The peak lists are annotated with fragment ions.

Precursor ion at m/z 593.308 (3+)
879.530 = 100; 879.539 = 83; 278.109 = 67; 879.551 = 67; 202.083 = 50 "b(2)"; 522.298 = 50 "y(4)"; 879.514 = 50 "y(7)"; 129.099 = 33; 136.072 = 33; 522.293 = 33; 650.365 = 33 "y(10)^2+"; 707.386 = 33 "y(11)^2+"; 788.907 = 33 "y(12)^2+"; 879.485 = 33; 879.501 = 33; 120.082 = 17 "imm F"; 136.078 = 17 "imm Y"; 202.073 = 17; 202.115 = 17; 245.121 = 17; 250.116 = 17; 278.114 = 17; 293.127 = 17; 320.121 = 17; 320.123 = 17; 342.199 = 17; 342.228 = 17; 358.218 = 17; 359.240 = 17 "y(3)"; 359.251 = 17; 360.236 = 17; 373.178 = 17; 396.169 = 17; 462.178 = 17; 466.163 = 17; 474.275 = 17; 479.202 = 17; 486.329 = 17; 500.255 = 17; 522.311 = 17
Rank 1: SNYNYEKPFLYLAR
Est. probability: 90%
Other candidates: none close
Modifications: none | Cleavages seen: 6 of 13 | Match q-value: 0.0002 | Organism: Chlamydomonas reinhardtii | Measured neutral mass: 1776.902 Da

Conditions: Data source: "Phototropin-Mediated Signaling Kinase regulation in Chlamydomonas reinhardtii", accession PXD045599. The sample was taken from Chlamydomonas reinhardtii. The peptides come from proteins digested with trypsin. For these measurements the instrument was TripleTOF 5600.